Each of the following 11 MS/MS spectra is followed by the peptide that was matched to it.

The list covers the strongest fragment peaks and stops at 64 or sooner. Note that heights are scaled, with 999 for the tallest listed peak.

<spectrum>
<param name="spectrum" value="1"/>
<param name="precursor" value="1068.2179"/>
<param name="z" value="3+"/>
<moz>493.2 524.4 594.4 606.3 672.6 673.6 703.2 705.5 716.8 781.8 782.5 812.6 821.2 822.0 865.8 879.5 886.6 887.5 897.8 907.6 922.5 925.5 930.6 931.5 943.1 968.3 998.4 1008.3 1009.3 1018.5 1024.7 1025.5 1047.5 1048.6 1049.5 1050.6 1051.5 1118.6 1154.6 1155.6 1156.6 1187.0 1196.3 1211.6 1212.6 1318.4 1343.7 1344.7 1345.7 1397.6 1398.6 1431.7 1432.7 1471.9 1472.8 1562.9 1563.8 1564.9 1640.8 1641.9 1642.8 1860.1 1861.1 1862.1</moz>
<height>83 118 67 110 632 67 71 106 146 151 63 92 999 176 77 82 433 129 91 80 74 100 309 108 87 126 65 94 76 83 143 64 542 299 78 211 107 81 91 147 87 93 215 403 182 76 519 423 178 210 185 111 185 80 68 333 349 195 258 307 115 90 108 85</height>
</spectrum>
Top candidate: IVNKDPNNLFYLMPAEPQAPANLQYVSR, 0.90
Calculated monoisotopic mass: 3201.6281 Da
Precursor error: +1.2 ppm
Explained intensity: 62%
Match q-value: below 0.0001
Measured neutral mass: 3201.632 Da
Peak assignments:
524.4	y4
672.6	y12²⁺
781.8	b13²⁺
821.2	y15²⁺
865.8	b15²⁺
879.5	y7
886.6	y16²⁺
930.6	b16²⁺
943.1	y17²⁺
1024.7	y18²⁺
1047.5	y9
1048.6	y9+i
1118.6	y10
1154.6	y20²⁺
1155.6	b10
1156.6	b10+i
1211.6	y21²⁺
1343.7	y12
1344.7	y12+i
1431.7	b12
1472.8	y13
1562.9	b13
1563.8	b13+i
1640.8	y15
1641.9	b14-H2O
1642.8	b14-H2O+i

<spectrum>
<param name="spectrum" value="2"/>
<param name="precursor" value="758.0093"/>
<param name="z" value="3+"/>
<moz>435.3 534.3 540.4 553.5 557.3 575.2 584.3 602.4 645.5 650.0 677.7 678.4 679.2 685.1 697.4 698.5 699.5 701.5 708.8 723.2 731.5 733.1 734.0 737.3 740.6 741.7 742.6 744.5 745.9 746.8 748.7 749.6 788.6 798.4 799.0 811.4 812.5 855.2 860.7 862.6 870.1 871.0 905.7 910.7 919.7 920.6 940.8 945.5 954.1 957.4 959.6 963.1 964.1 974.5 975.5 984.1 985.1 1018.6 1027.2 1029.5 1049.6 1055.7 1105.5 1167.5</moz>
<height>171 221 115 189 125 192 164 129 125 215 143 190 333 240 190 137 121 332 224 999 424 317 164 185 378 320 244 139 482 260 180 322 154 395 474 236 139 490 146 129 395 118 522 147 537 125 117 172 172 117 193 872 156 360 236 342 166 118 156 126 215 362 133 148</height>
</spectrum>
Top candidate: TVDAHAIC[Carbamidomethyl]DLAMYNYVEMR, 0.99
Calculated monoisotopic mass: 2271.0122 Da
Precursor error: -2.7 ppm
Explained intensity: 29%
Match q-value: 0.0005
Measured neutral mass: 2271.006 Da
Peak assignments:
435.3	y3
534.3	y4
553.5	y8²⁺
584.3	b11²⁺
645.5	y10²⁺
650.0	b12²⁺
697.4	y5
731.5	b13²⁺
788.6	b14²⁺
811.4	y6
812.5	y6+i
870.1	b15²⁺
919.7	b16²⁺
957.4	y7-NH3
974.5	y7
975.5	y7+i
984.1	b17²⁺
1049.6	b18²⁺
1105.5	y8
1167.5	b11

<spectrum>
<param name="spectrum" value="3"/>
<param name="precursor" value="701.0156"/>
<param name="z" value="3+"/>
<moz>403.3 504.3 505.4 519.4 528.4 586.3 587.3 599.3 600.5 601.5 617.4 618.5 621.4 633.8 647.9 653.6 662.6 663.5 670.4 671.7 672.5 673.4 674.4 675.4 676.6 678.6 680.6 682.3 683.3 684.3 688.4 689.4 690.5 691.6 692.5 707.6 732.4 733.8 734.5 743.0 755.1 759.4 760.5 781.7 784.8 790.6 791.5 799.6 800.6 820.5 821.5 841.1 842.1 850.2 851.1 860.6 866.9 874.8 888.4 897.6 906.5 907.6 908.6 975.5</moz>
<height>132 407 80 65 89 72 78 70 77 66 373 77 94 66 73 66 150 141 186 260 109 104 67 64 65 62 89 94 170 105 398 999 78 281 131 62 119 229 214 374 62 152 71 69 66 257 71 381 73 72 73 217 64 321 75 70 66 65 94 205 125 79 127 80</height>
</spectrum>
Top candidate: AADLFHQNGTADTAALTLDR, 0.99
Calculated monoisotopic mass: 2100.0236 Da
Precursor error: +0.7 ppm
Explained intensity: 44%
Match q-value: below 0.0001
Measured neutral mass: 2100.025 Da
Peak assignments:
403.3	y3
504.3	y4
505.4	y4+i
528.4	b10²⁺
599.3	y5-H2O
617.4	y5
618.5	y5+i
621.4	b12²⁺
670.4	y6-H2O
688.4	y6
743.0	b15²⁺
759.4	y7
760.5	y7+i
790.6	b16-H2O²⁺
799.6	b16²⁺
841.1	b17-H2O²⁺
850.2	b17²⁺
860.6	y8
897.6	b18-H2O²⁺ or b8
906.5	b18²⁺
975.5	y9

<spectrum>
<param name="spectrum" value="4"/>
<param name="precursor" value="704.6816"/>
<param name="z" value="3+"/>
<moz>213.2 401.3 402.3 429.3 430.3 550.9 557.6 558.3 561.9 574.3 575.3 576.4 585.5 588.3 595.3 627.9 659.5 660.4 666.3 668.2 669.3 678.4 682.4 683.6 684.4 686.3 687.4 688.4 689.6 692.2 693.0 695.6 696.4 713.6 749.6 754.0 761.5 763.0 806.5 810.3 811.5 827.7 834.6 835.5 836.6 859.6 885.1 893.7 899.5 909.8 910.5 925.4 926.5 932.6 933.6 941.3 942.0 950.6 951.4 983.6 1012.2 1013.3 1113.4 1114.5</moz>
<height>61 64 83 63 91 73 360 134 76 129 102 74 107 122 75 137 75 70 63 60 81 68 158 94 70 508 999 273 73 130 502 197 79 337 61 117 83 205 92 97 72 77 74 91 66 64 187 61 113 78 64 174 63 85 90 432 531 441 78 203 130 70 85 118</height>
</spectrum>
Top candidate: VILDFVPSQTSDQSDWFK, 0.99
Calculated monoisotopic mass: 2111.0211 Da
Precursor error: +0.9 ppm
Explained intensity: 44%
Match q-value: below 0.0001
Measured neutral mass: 2111.023 Da
Peak assignments:
213.2	b2
550.9	b10²⁺
557.6	y9²⁺
585.5	b11-H2O²⁺
588.3	b5
595.3	y4
669.3	b6-H2O
682.4	y5
687.4	b6
688.4	b6+i
713.6	y12²⁺
754.0	y13-H2O²⁺
763.0	y13²⁺
810.3	y6
885.1	y15-H2O²⁺
909.8	b16²⁺
925.4	y7
926.5	y7+i
950.6	y16²⁺
983.6	b17²⁺
1113.4	y9

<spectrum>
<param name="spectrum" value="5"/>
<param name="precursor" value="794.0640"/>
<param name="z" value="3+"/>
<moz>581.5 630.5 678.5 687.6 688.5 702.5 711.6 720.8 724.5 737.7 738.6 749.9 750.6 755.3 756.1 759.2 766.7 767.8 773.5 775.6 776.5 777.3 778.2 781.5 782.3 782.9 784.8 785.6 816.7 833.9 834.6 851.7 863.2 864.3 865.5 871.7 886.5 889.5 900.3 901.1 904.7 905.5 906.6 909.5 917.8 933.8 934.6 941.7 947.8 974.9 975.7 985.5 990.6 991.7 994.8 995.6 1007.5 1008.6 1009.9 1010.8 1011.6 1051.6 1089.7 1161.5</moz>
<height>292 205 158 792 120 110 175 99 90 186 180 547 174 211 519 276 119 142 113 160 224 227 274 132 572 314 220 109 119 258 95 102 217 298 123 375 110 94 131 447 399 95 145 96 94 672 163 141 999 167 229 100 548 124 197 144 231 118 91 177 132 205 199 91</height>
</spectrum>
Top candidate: QAELHVDITPDPSLADNFIER, 0.90
Calculated monoisotopic mass: 2379.1707 Da
Precursor error: -0.2 ppm
Explained intensity: 21%
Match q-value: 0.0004
Measured neutral mass: 2379.170 Da
Peak assignments:
581.5	y10²⁺
687.6	y12²⁺
702.5	b13²⁺
749.9	b14-H2O²⁺
759.2	b14²⁺
864.3	y7
865.5	y7+i
906.6	b8
1007.5	b9
1008.6	b9+i
1161.5	y10

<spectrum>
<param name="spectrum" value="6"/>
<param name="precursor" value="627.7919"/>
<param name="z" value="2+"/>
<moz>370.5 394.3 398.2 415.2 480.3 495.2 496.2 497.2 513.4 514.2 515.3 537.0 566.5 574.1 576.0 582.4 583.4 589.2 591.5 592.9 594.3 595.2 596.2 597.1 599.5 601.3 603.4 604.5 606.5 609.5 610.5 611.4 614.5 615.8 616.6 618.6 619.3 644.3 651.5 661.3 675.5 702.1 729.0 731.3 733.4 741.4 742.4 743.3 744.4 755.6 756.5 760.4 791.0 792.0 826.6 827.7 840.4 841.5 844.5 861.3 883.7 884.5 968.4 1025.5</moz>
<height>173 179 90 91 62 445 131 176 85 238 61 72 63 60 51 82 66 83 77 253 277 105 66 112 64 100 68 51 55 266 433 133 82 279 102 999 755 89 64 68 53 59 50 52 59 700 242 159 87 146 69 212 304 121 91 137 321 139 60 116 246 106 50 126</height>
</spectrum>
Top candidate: DNGQVFVTSC[Carbamidomethyl]K, 0.99
Calculated monoisotopic mass: 1253.5710 Da
Precursor error: -1.4 ppm
Explained intensity: 44%
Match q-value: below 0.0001
Measured neutral mass: 1253.569 Da
Peak assignments:
394.3	y3
398.2	b4-NH3
415.2	b4
495.2	y4
497.2	b5-NH3
513.4	y9²⁺
514.2	b5
515.3	b5+i
594.3	y5
595.2	y5+i
618.6	p-H2O²⁺
644.3	b6-NH3
661.3	b6
741.4	y6
760.4	b7
840.4	y7
841.5	y7+i
844.5	b8-NH3
861.3	b8
1025.5	y9

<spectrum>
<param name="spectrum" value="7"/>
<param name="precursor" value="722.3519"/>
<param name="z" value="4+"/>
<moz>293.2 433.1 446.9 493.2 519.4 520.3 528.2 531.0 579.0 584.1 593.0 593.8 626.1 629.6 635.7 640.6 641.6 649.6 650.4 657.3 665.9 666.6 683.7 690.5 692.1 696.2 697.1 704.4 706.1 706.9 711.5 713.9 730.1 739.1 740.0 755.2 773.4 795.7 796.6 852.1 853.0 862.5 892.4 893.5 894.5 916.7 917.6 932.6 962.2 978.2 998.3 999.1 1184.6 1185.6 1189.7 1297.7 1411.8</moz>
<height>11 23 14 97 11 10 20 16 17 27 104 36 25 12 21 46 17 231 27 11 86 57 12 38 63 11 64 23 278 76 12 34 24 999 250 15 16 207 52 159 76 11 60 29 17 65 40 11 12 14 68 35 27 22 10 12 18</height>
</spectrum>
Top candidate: WFDKDTVYEILPESFQDSNPKAEK, 0.90
Calculated monoisotopic mass: 2885.3760 Da
Precursor error: +0.9 ppm
Explained intensity: 65%
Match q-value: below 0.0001
Measured neutral mass: 2885.378 Da
Peak assignments:
493.2	y13³⁺
593.0	b9²⁺
649.6	b10²⁺
665.9	y17³⁺
690.5	y12²⁺
706.1	b11²⁺
739.1	y13²⁺
795.7	y14²⁺
852.1	y15²⁺
892.4	b7
893.5	b7+i
916.7	y16²⁺
998.3	y17²⁺
1184.6	b9
1185.6	b9+i

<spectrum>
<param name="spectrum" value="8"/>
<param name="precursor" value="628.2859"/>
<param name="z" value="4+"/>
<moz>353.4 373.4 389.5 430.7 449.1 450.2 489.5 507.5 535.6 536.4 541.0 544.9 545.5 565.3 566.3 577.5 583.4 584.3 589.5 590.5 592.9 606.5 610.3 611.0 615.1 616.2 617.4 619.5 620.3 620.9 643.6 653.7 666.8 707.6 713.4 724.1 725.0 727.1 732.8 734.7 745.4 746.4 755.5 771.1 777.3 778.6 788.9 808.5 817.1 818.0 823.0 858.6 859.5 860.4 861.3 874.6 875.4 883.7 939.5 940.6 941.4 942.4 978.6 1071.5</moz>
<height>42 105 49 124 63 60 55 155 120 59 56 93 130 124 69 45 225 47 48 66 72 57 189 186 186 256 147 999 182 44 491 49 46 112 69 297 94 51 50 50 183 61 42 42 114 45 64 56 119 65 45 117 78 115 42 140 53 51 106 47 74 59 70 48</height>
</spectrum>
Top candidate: EKIPDPDAEKPEDWDENEPEK, 0.99
Calculated monoisotopic mass: 2509.1133 Da
Precursor error: +0.5 ppm
Explained intensity: 32%
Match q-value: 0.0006
Measured neutral mass: 2509.114 Da
Peak assignments:
373.4	y3 or y6²⁺
430.7	y7²⁺
565.3	b5-H2O
583.4	b5
584.3	b5+i
643.6	y16³⁺
724.1	b13-H2O²⁺
745.4	y6
746.4	y6+i
817.1	b14-H2O²⁺
823.0	y13²⁺
858.6	y14²⁺
860.4	y7
861.3	y7+i
874.6	b15-H2O²⁺
978.6	b9-NH3

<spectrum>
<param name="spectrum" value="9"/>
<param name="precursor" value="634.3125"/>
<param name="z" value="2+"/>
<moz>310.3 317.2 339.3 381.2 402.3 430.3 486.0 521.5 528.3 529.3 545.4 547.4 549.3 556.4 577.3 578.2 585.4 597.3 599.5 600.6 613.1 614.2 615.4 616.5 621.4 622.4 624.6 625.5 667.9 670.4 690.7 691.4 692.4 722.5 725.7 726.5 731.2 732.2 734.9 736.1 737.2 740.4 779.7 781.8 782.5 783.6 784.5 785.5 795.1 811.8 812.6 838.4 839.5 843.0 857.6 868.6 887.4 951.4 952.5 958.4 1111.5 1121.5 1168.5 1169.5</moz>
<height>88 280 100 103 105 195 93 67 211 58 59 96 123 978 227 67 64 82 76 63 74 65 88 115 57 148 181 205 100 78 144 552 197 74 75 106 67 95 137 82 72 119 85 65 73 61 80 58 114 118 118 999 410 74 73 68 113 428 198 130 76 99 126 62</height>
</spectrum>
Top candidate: VGC[Carbamidomethyl]LFYFAYK, 0.99
Calculated monoisotopic mass: 1266.6107 Da
Precursor error: -0.2 ppm
Explained intensity: 64%
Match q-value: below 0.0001
Measured neutral mass: 1266.610 Da
Peak assignments:
310.3	y2
317.2	b3
381.2	y3
402.3	a4
430.3	b4
528.3	y4
529.3	y4+i
549.3	a5
556.4	y8²⁺
577.3	b5
578.2	b5+i
625.5	p-H2O²⁺
691.4	y5
692.4	y5+i
740.4	b6
838.4	y6
839.5	y6+i
887.4	b7
951.4	y7
952.5	y7+i
958.4	b8
1111.5	y8
1121.5	b9
1168.5	y9
1169.5	y9+i

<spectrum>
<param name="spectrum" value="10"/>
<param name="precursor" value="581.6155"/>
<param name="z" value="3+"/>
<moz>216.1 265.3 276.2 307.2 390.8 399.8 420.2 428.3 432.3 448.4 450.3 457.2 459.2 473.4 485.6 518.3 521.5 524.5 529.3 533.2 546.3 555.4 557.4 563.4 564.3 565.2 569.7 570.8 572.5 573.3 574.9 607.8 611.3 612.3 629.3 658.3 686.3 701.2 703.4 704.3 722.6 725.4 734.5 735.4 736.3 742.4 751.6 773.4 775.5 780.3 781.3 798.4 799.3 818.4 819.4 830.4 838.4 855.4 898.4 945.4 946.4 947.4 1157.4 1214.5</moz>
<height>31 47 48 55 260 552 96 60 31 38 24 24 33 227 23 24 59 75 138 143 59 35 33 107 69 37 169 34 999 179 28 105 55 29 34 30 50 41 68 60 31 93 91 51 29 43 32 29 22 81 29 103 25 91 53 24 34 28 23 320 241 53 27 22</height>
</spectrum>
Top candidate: KIWEESGDPDGPGVTR, 0.99
Calculated monoisotopic mass: 1741.8271 Da
Precursor error: -1.4 ppm
Explained intensity: 46%
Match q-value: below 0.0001
Measured neutral mass: 1741.825 Da
Peak assignments:
276.2	y2
390.8	y8-H2O²⁺
399.8	y8²⁺
428.3	b3
432.3	y4
457.2	y9²⁺
473.4	b8²⁺
529.3	y5 or y11²⁺
557.4	b4
607.8	b11²⁺
686.3	b5
701.2	y7
725.4	b14-H2O²⁺
734.5	b14²⁺
751.6	y14²⁺
773.4	b6
780.3	y8-H2O
781.3	y8-H2O+i
798.4	y8
799.3	y8+i
830.4	b7
945.4	b8
946.4	b8+i
1157.4	b10
1214.5	b11

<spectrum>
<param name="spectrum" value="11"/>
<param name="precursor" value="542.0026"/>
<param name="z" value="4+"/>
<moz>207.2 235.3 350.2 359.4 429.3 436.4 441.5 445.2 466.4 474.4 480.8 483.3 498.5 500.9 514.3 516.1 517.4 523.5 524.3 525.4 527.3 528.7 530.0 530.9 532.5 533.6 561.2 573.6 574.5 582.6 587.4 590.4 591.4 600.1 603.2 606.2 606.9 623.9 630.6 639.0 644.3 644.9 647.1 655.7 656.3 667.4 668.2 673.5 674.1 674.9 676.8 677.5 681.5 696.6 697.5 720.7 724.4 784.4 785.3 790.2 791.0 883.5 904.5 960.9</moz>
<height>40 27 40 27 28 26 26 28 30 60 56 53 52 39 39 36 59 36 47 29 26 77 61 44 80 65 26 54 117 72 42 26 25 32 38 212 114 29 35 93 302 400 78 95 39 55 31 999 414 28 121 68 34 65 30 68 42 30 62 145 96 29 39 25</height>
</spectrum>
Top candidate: FSDVHGMDEAKDDMIDIVK, 0.99
Calculated monoisotopic mass: 2163.9817 Da
Precursor error: -0.2 ppm
Explained intensity: 39%
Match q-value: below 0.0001
Measured neutral mass: 2163.981 Da
Peak assignments:
207.2	a2
235.3	b2
350.2	b3
474.4	y4
574.5	y10²⁺
587.4	y5
606.2	y16³⁺
639.0	y11²⁺
644.3	y17³⁺
673.5	y18³⁺
790.2	b14²⁺ or y14²⁺

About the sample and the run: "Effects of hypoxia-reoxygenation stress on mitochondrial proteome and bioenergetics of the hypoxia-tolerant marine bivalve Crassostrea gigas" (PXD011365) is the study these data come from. Origin (species): Magallana gigas. Enzyme: trypsin. Fragment tolerance: 0.5 m/z.